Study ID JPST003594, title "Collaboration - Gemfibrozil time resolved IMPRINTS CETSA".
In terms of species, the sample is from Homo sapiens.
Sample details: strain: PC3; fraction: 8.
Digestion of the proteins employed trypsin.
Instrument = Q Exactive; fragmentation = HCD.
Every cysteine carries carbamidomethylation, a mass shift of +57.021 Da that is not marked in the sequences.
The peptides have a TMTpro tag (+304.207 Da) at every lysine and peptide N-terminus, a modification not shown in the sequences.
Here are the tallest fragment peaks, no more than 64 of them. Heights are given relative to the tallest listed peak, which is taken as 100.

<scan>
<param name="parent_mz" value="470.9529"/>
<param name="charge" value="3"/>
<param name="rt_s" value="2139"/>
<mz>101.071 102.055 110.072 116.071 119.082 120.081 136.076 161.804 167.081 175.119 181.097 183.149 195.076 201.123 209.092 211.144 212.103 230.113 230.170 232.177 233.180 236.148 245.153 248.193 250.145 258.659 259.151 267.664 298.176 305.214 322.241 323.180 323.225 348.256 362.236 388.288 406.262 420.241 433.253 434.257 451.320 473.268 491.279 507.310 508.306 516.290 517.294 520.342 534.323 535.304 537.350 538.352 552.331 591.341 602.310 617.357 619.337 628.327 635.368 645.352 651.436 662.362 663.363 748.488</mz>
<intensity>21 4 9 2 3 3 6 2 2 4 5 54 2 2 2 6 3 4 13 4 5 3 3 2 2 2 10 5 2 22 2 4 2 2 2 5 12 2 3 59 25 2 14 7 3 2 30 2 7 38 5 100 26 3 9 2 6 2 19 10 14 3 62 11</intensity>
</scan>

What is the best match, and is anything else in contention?
1) ETQPISK | 0.99

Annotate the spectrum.
101.07: immonium Q, 102.06: immonium E, 183.15: int. PI-CO, 201.12: int. IS, 211.14: int. PI, 212.10: int. TQ-H2O, 230.11: int. TQ, 298.18: int. PIS, 305.21: cleaved tag, 406.26: a1, 434.26: b1, 451.32: y1, 507.31: a2, 517.29: b2-H2O, 520.34: y2-H2O, 535.30: b2, 538.35: y2, 635.37: a3, 645.35: b3-H2O, 651.44: y3, 663.36: b3, 748.49: y4